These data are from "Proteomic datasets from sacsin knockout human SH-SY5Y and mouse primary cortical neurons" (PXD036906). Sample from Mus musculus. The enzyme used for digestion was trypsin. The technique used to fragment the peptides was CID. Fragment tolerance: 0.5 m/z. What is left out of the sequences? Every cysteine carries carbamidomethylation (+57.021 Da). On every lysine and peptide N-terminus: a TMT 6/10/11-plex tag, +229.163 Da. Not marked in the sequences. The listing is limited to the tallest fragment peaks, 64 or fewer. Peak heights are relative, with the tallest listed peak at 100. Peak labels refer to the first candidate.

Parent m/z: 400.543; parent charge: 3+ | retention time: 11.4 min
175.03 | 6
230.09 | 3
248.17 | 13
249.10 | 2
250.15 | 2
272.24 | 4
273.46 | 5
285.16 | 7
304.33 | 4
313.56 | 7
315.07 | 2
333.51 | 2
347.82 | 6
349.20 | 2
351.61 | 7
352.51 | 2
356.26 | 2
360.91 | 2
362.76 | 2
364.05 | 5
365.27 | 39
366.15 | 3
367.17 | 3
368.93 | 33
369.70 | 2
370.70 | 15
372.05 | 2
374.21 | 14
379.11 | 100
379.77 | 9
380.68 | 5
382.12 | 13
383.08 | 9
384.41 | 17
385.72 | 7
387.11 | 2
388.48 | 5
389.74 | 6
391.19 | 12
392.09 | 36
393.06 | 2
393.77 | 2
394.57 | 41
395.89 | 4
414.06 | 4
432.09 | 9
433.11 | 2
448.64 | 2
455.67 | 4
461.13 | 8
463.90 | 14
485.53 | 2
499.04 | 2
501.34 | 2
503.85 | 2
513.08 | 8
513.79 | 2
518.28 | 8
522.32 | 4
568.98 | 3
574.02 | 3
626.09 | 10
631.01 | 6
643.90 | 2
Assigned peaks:
394.57  parent-H2O^3+
384.41  b5^2+
626.09  y5
432.09  y3
461.13  b2
285.16  y4^2+
313.56  y5^2+
175.03  y1
Sequence: CAIGHQER
How sure: 98%
Not ruled out: none in contention
Formula: C46[13C]4H83N16[15N]O15S
Theoretical neutral mass: 1198.6080 Da
Explained intensity: 19%
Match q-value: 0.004
Protein: Serotransferrin (TF, Q29443)
Position in protein: 367-374
Taxon: Bos taurus